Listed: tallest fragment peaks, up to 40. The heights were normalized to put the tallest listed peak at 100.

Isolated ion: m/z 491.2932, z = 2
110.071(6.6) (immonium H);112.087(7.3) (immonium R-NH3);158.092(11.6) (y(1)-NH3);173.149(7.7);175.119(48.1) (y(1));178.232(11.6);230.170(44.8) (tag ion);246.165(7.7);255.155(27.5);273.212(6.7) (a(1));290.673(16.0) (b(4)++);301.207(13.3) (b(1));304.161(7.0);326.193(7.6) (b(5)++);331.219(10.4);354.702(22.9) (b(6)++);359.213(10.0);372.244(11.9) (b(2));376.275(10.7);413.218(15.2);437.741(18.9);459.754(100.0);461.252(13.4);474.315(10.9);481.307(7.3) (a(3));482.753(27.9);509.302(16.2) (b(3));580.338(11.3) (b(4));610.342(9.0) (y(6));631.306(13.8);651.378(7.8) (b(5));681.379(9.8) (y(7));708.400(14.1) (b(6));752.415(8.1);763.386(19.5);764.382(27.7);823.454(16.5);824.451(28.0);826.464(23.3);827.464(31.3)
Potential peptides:
- [TMT6plex]-AAHAAGVR - confident
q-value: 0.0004
Protein: Uridine phosphorylase (Upp1, Q499V1)
Protein positions: 240-247
Species: Rattus norvegicus
Observed mass: 980.572 Da

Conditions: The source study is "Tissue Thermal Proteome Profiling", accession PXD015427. The biological source of the sample is Rattus norvegicus. Proteolysis: trypsin. Fragment spectra were generated by HCD and measured on Q Exactive.